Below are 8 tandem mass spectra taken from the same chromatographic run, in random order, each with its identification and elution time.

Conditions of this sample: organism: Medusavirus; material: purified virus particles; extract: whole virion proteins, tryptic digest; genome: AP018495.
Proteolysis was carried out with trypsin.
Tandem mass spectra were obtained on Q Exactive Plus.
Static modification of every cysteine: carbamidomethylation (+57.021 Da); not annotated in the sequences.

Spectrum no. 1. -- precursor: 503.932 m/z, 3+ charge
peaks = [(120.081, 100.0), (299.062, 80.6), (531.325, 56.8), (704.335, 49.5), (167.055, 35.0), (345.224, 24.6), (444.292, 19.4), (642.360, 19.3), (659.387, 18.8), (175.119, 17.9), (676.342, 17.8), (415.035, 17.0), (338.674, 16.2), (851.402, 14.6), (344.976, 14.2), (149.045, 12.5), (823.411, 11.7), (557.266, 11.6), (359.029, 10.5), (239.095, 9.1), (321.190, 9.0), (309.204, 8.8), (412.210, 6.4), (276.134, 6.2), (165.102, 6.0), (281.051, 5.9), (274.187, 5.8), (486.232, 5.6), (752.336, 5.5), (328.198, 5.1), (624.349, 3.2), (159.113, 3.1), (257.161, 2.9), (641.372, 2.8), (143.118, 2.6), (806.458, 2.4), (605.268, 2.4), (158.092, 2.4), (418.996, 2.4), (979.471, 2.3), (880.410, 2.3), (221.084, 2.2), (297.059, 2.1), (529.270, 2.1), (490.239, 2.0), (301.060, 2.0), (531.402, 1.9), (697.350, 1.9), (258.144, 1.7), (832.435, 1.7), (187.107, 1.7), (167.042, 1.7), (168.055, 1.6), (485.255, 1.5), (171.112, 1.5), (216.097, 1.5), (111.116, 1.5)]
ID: VDRDAFFQSVAVR
Match confidence: 99%
Peak assignments: 120.081 = imm. F, 531.325 = y5, 704.335 = b6, 345.224 = y3, 444.292 = y4, 642.360 = y6-NH3, 659.387 = y6, 175.119 = y1, 676.342 = a6, 851.402 = b7, 823.411 = a7, 557.266 = b5, 321.190 = y6-H2O 2+, 276.134 = internal FQ, 274.187 = y2, 486.232 = b4, 328.198 = y3-NH3, 257.161 = y2-NH3, 641.372 = y6-H2O, 143.118 = internal VA-CO, 806.458 = y7, 158.092 = y1-NH3, 979.471 = b8, 529.270 = a5, 490.239 = b8 2+, 697.350 = y12-NH3 2+, 258.144 = internal SVA, 187.107 = a2, 171.112 = internal VA, 216.097 = internal QS
RT (min): 52.8

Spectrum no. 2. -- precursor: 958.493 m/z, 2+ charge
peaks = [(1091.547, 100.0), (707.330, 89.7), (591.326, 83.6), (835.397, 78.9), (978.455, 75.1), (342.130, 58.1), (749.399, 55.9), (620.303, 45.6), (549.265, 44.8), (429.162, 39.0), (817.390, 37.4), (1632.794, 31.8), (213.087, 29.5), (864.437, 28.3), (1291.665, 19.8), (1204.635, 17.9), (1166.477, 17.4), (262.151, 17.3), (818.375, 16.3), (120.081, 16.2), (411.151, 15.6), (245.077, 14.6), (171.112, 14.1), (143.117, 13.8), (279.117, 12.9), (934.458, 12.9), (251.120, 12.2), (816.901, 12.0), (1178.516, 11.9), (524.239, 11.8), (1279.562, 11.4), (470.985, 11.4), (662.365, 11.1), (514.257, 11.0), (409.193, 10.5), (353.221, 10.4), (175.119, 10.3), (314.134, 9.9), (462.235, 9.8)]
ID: GLLPDESILNDSAPATFR
Match confidence: 99%
Peak assignments: 1091.547 = y10, 591.326 = y5, 978.455 = y9, 342.130 = internal PDE, 749.399 = y7, 429.162 = internal PDES, 1632.794 = y15, 213.087 = internal PD, 1291.665 = y12, 1204.635 = y11, 120.081 = imm. F, 245.077 = internal DE, 171.112 = b2, 143.117 = a2, 816.901 = y15 2+, 662.365 = y6, 175.119 = y1
RT (min): 76.2

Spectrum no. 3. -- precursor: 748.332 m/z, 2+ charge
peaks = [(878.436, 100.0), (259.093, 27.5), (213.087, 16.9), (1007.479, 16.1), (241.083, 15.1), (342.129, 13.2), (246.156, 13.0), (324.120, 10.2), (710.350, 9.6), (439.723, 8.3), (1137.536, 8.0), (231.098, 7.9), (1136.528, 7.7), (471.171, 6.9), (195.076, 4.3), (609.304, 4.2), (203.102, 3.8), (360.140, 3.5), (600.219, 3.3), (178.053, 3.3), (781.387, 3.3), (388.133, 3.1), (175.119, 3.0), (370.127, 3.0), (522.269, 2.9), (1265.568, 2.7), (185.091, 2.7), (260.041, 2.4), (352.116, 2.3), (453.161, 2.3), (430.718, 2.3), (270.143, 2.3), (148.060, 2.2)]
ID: ETEEEPATSFEAR
Match confidence: 99%
Peak assignments: 878.436 = y8, 259.093 = internal EE, 213.087 = b2-H2O, 1007.479 = y9, 241.083 = internal EE-H2O, 342.129 = b3-H2O, 246.156 = y2, 710.350 = y6, 439.723 = y8 2+, 1137.536 = y10 isotope, 231.098 = b2, 1136.528 = y10, 471.171 = b4-H2O, 609.304 = y5, 203.102 = a2, 360.140 = b3, 600.219 = b5-H2O, 781.387 = y7, 388.133 = internal EEE, 175.119 = y1, 370.127 = internal EEE-H2O, 522.269 = y4, 1265.568 = y11, 430.718 = y8-H2O 2+, 270.143 = internal PAT
RT (min): 32.6

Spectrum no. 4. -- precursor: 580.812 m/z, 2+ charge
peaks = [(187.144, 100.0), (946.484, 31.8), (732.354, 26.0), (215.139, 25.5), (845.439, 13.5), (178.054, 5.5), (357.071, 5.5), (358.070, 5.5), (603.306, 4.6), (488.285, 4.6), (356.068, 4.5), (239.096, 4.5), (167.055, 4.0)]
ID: TLTIEDNQVK
Match confidence: 99%
Peak assignments: 187.144 = a2, 946.484 = y8, 732.354 = y6, 215.139 = b2, 845.439 = y7, 603.306 = y5, 488.285 = y4
RT (min): 31.4

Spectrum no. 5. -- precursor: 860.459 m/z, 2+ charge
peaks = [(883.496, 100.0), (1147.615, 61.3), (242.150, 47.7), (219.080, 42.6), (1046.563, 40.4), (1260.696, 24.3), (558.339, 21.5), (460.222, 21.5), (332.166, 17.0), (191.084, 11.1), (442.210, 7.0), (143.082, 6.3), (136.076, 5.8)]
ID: SMLQITYPLDNGIVR
Match confidence: 99%
Peak assignments: 883.496 = y8, 1147.615 = y10, 242.150 = internal LQ, 219.080 = b2, 1046.563 = y9, 1260.696 = y11, 558.339 = y5, 460.222 = b4, 332.166 = b3, 191.084 = a2, 442.210 = b4-H2O, 136.076 = imm. Y
RT (min): 75.1

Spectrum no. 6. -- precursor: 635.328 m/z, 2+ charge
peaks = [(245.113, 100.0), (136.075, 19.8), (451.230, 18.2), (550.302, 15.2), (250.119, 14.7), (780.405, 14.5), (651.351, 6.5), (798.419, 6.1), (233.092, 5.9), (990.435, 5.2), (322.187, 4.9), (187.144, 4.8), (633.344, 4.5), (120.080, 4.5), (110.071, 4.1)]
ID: ALHEVTFINPE
Match confidence: 99%
Peak assignments: 245.113 = y2, 451.230 = b4, 550.302 = b5, 780.405 = b7-H2O, 651.351 = b6, 798.419 = b7, 322.187 = b3, 633.344 = b6-H2O, 120.080 = imm. F, 110.071 = imm. H
RT (min): 52.9

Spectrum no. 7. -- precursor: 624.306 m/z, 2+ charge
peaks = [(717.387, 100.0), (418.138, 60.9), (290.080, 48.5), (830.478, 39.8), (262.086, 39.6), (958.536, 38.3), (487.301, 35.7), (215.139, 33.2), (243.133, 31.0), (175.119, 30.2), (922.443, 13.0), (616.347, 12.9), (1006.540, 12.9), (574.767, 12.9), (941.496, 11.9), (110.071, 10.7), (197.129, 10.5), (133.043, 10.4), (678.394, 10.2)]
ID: CEQITEALQR
Match confidence: 99%
Peak assignments: 717.387 = y6, 418.138 = b3, 290.080 = b2, 830.478 = y7, 262.086 = a2, 958.536 = y8, 487.301 = y4, 215.139 = internal IT, 175.119 = y1, 616.347 = y5, 941.496 = y8-NH3, 197.129 = internal IT-H2O, 133.043 = a1
RT (min): 36.9

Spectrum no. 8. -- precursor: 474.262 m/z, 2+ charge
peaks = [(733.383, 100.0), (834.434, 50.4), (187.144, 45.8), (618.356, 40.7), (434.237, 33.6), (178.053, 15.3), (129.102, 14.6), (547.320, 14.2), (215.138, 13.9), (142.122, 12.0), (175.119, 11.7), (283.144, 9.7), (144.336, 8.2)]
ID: ITDALSATR
Match confidence: 99%
Peak assignments: 733.383 = y7, 834.434 = y8, 187.144 = a2, 618.356 = y6, 434.237 = y4, 547.320 = y5, 215.138 = b2, 175.119 = y1
RT (min): 24.7